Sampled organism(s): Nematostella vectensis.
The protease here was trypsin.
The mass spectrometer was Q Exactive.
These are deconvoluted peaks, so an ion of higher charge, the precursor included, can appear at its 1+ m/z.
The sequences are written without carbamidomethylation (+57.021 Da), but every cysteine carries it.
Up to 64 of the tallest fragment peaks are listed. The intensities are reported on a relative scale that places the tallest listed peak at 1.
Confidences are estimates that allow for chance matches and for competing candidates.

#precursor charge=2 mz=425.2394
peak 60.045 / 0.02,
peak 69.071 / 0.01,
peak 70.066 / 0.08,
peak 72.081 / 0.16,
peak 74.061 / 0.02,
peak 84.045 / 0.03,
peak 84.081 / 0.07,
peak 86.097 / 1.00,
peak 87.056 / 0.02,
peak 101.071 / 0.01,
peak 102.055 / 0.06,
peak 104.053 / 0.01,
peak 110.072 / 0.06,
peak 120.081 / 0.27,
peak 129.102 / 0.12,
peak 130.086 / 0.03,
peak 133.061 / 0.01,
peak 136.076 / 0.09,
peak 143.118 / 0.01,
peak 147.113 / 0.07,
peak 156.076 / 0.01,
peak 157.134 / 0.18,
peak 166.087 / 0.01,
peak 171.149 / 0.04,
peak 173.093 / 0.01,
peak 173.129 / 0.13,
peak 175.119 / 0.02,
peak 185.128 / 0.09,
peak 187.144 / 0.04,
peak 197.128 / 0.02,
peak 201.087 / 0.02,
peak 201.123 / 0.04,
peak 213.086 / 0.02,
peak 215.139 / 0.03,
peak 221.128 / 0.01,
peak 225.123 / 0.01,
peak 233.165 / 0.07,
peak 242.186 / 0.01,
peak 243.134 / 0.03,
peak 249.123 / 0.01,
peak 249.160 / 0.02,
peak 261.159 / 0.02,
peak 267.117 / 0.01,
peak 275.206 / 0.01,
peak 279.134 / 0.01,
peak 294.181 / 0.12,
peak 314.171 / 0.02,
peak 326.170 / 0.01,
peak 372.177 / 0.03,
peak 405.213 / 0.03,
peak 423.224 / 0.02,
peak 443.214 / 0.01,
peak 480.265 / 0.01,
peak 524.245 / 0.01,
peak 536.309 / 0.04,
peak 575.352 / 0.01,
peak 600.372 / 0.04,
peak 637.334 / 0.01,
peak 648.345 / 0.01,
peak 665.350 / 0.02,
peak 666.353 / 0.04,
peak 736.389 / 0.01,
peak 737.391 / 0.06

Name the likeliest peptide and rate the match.
LAELEFK
Certainty: 0.99

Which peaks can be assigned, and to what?
84.05 E-H2O immonium, 84.08 K-NH3 immonium, 86.10 L/I immonium, 102.06 E immonium, 120.08 F immonium, 129.10 y_1-H2O, 130.09 y_1-NH3, 147.11 y_1, 157.13 a_2, 173.09 AE-CO internal, 185.13 b_2, 201.09 AE internal, 215.14 EL-CO internal, 225.12 EL-H2O internal, 243.13 EL internal, 294.18 y_2, 314.17 b_3, 372.18 ELE internal, 405.21 y_3-H2O, 423.22 y_3, 443.21 AELE internal, 536.31 y_4, 665.35 y_5, 736.39 y_6

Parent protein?
Neuroglian (NEMVEDRAFT_v1g240518, A7RT95), residues 125 to 131.

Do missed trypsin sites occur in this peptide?
No, none.

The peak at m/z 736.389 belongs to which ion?
mz=736.389; ion=y_6; description=the last 6 residues (AELEFK), charge 1+